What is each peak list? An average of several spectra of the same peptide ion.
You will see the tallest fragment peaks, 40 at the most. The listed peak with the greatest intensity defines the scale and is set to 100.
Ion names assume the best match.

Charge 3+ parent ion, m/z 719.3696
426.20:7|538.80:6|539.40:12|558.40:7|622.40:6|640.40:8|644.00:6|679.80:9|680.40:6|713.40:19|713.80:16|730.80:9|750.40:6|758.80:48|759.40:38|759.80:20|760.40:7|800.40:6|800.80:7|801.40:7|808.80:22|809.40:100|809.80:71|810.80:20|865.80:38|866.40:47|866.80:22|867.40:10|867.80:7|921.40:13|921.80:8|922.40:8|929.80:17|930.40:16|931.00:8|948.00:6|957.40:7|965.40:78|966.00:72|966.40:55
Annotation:
y7: 801.40
y10++: 558.40
y12++: 679.80
y13++: 730.80
y14++: 758.80
y15++: 809.40
y16++: 866.40
y17++: 929.80
y18++: 965.40
b4: 426.20
b5: 539.40
b6: 640.40
y15-H2O++: 800.40
b6-H2O: 622.40
prec-H2O+++: 713.40
Proposed peptide: ILAQITGTENDQAQESRPGK (confidence 90%)
Mods: none
Elemental formula: C89H150N28O34
Theoretical neutral mass: 2155.0869 Da
Share of listed intensity explained: 43%
Bond coverage: 9 of 19
Order not fixed by the main ion series: E9-N10, D11-A13, Q14-K20

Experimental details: The sample analysed here came from Danio rerio. The experiment used CID for fragmentation. Low-resolution MS/MS; allow 0.5 m/z on fragment masses.